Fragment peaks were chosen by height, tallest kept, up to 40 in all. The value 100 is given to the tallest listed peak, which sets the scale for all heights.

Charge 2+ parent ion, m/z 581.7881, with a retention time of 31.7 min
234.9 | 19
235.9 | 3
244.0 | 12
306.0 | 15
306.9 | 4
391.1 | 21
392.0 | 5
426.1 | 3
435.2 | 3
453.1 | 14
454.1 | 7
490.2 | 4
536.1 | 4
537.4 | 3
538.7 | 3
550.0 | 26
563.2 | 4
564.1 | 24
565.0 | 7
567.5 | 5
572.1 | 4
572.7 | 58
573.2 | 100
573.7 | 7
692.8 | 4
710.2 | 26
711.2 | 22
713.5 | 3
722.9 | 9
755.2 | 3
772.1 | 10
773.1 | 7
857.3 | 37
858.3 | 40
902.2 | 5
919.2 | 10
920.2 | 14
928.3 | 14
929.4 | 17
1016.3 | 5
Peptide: M[Oxidation]SAFGYVFPK
Estimated confidence: secure
Modified residues: oxidation on M1
Monoisotopic mass: 1161.5529 Da
Precursor mass error: +7.5 ppm
Matched intensity: 45%
Cleavages seen: 7 of 9
Observed mass: 1161.562 Da
Cleavage: one end was not made by the enzyme
Order not fixed by the main ion series: M1-S2, G5-Y6
Assignments:
234.9 | 19 = b2
235.9 | 3 = n/a
244.0 | 12 = y2
306.0 | 15 = b3
306.9 | 4 = n/a
391.1 | 21 = y3
392.0 | 5 = y3 isotope
426.1 | 3 = n/a
435.2 | 3 = n/a
453.1 | 14 = b4
454.1 | 7 = n/a
490.2 | 4 = y4
536.1 | 4 = n/a
537.4 | 3 = n/a
538.7 | 3 = n/a
550.0 | 26 = n/a
563.2 | 4 = n/a
564.1 | 24 = n/a
565.0 | 7 = n/a
567.5 | 5 = n/a
572.1 | 4 = n/a
572.7 | 58 = precursor-H2O²⁺
573.2 | 100 = n/a
573.7 | 7 = n/a
692.8 | 4 = n/a
710.2 | 26 = y6
711.2 | 22 = n/a
713.5 | 3 = n/a
722.9 | 9 = n/a
755.2 | 3 = b7-NH3
772.1 | 10 = b7
773.1 | 7 = n/a
857.3 | 37 = y7
858.3 | 40 = n/a
902.2 | 5 = b8-NH3
919.2 | 10 = b8
920.2 | 14 = n/a
928.3 | 14 = y8
929.4 | 17 = n/a
1016.3 | 5 = b9

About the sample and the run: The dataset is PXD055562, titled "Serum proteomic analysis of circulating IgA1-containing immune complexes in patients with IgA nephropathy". The sample analysed here came from Homo sapiens. Proteins were subjected to digestion with trypsin. Instrument | LTQ Orbitrap Velos. Fragments were measured at unit resolution, so match them within 0.5 m/z.